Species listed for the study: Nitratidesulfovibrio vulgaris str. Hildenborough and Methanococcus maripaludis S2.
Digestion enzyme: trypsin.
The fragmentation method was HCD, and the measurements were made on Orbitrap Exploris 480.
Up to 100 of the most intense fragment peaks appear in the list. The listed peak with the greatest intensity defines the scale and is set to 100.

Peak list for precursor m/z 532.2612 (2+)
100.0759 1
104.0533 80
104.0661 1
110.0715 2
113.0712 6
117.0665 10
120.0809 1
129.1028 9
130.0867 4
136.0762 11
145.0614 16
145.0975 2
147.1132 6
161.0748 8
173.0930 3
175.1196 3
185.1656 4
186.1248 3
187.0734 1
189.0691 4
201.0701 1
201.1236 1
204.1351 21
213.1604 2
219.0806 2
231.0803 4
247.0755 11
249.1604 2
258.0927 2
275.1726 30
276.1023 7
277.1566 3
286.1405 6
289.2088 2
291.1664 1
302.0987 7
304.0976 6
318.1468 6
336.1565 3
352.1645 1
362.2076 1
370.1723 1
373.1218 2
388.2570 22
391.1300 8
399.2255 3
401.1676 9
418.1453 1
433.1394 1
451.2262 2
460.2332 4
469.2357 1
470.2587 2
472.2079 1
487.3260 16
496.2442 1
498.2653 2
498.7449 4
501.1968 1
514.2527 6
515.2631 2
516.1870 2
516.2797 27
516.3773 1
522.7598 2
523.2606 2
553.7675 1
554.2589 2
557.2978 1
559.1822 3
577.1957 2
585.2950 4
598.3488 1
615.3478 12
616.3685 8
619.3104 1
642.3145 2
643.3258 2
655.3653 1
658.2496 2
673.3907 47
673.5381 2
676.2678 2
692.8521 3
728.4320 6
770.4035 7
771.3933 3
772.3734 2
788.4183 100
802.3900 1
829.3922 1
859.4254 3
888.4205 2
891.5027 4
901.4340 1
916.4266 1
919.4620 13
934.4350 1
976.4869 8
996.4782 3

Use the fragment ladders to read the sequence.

A neutral mass of 1062.508 Da follows from the precursor at m/z 532.2612 with charge 2+.

y ladder from the C-terminus, baseline water + proton = 19.018:
y1 147.1132: +128.0954 = K
y2 204.1351: +57.0219 = G
y3 275.1726: +71.0375 = A
y4 388.2570: +113.0844 = L/I
y5 487.3260: +99.0690 = V
y6 616.3685: +129.0425 = E
y7 673.3907: +57.0222 = G
y8 788.4183: +115.0276 = D
y9 919.4620: +131.0437 = M
y10 976.4869: +57.0249 = G
The whole peptide (MH+) lies 87.03 above the last y ion, matching S

The b series goes from the N-terminus, and its starting value is a proton (1.007):
b2 145.0614: +144.0541 = a gap that may be G + S (this step gives no order)
b3 276.1023: +131.0409 = M
b4 391.1300: +115.0277 = D
b 577.1957: +186.0657 = a gap that may be W, or A + D, or E + G (this step gives no order)
b 676.2678: +99.0721 = V

SGMDGEVLAGK is the matched peptide, and its calculated mass is 1062.502 Da. The masses do not tell L from I, so that choice is not read from the ladders.

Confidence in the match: 99%
What each peak is: 104.0533 -> imm. M, 117.0665 -> a2, 129.1028 -> y1-H2O, 130.0867 -> y1-NH3, 145.0614 -> b2, 147.1132 -> y1, 161.0748 -> int GM-CO, 185.1656 -> int VL-CO, 186.1248 -> y2-H2O, 187.0734 -> int GE, 189.0691 -> int GM, 204.1351 -> y2, 213.1604 -> int VL, 219.0806 -> int MD-CO, 247.0755 -> int MD, 258.0927 -> b3-H2O, 275.1726 -> y3, 276.1023 -> b3, 286.1405 -> int GEV, 302.0987 -> int DGE, 304.0976 -> int GMD, 373.1218 -> b4-H2O, 388.2570 -> y4, 391.1300 -> b4, 399.2255 -> int GEVL, 401.1676 -> int DGEV, 433.1394 -> int MDGE, 451.2262 -> y9-H2O²⁺, 460.2332 -> y9²⁺, 487.3260 -> y5, 523.2606 -> prec-H2O²⁺, 559.1822 -> b6-H2O, 577.1957 -> b6, 616.3685 -> y6, 658.2496 -> b7-H2O, 673.3907 -> y7, 676.2678 -> b7, 770.4035 -> y8-H2O, 771.3933 -> y8-NH3, 788.4183 -> y8, 919.4620 -> y9, 976.4869 -> y10
Looks chimeric with: ATYLVPGGGTK, 2+, precursor 532.30. Ions: 173.0930 -> b2, 336.1565 -> b3, 362.2076 -> y4, 516.2797 -> y6, 615.3478 -> y7, 728.4320 -> y8, 891.5027 -> y9